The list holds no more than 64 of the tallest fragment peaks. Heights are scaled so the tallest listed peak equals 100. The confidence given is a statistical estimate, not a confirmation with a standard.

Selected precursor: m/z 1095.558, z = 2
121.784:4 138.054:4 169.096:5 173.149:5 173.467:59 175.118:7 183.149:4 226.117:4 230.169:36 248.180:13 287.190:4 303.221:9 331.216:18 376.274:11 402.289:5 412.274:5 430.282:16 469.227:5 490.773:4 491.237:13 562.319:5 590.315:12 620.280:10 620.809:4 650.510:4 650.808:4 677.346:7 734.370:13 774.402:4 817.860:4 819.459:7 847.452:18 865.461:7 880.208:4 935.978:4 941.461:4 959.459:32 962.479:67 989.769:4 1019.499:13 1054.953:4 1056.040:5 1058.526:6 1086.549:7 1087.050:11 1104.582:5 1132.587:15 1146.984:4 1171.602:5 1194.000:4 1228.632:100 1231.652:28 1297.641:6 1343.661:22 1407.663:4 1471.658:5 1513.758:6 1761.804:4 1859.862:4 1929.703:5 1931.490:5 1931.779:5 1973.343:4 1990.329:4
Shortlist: {"(+229.16)-TVC(+57.02)SGLN(+0.98)GLVPLEEMQGR": 0.99}
Mods: a TMT 6/10/11-plex tag on the N-terminus, carbamidomethylation on C3 and deamidation on N7
Elemental formula: C89[13C]4H157N24[15N]O31S2
Calculated monoisotopic mass: 2189.1023 Da
Explained intensity: 69%
Bond coverage: 13 of 17
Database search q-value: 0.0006
Species: Chaetomium thermophilum
Precursor neutral mass: 2189.101 Da
What each peak is:
121.784 4 n/a
138.054 4 n/a
169.096 5 n/a
173.149 5 n/a
173.467 59 n/a
175.118 7 y(1)
183.149 4 n/a
226.117 4 n/a
230.169 36 whole tag
248.180 13 n/a
287.190 4 n/a
303.221 9 a(1)
331.216 18 b(1)
376.274 11 n/a
402.289 5 a(2)
412.274 5 b(2)-H2O
430.282 16 b(2)
469.227 5 internal PLEE
490.773 4 n/a
491.237 13 y(4)
562.319 5 a(3)
590.315 12 b(3)
620.280 10 y(5)
620.809 4 n/a
650.510 4 n/a
650.808 4 n/a
677.346 7 b(4)
734.370 13 b(5)
774.402 4 n/a
817.860 4 n/a
819.459 7 a(6)
847.452 18 b(6)
865.461 7 n/a
880.208 4 n/a
935.978 4 n/a
941.461 4 n/a
959.459 32 y(8)
962.479 67 b(7)
989.769 4 n/a
1019.499 13 b(8)
1054.953 4 n/a
1056.040 5 n/a
1058.526 6 y(9)
1086.549 7 precursor-H2O++
1087.050 11 precursor-NH3++
1104.582 5 a(9)
1132.587 15 b(9)
1146.984 4 n/a
1171.602 5 y(10)
1194.000 4 n/a
1228.632 100 y(11)
1231.652 28 b(10)
1297.641 6 n/a
1343.661 22 y(12)
1407.663 4 n/a
1471.658 5 n/a
1513.758 6 y(14)
1761.804 4 n/a
1859.862 4 n/a
1929.703 5 n/a
1931.490 5 n/a
1931.779 5 n/a
1973.343 4 n/a
1990.329 4 n/a

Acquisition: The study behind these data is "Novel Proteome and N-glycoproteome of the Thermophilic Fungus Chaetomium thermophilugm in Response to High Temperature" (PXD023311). Biological source: Thermochaetoides thermophila. Experimental condition: strain: CGMCC 3.17990; material: mycelium; medium: CCM medium; time: 3 days growth; temperature: 30, 50 and 55 °C mixed in one TMT set; fraction: 15. Cleavage enzyme: trypsin. Note that the data were acquired on Q Exactive Plus with HCD fragmentation.